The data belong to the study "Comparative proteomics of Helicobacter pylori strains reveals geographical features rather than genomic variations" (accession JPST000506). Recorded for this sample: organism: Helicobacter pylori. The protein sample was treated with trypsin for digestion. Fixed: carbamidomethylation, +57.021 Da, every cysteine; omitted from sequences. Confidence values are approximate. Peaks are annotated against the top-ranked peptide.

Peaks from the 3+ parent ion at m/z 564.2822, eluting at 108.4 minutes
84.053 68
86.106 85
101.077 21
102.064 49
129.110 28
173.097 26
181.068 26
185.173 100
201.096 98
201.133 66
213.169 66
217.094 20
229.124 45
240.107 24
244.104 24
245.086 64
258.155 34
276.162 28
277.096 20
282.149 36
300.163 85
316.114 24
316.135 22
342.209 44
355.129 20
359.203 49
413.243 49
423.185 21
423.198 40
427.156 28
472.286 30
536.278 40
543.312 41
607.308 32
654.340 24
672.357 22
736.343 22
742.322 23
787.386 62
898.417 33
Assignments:
413.243	b4
423.185	y3
536.278	y4
543.312	y5-CH4SO
607.308	y5
672.357	y6-CH4SO
736.343	y6
Top candidate: LVEAVAEQDEALM(+15.99)EK - 90%
Modifications: oxidation on M13
Backbone bonds with an ion: 5 of 14
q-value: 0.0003
From protein: Elongation factor G (fusA, P56002)
Position in protein: 215-229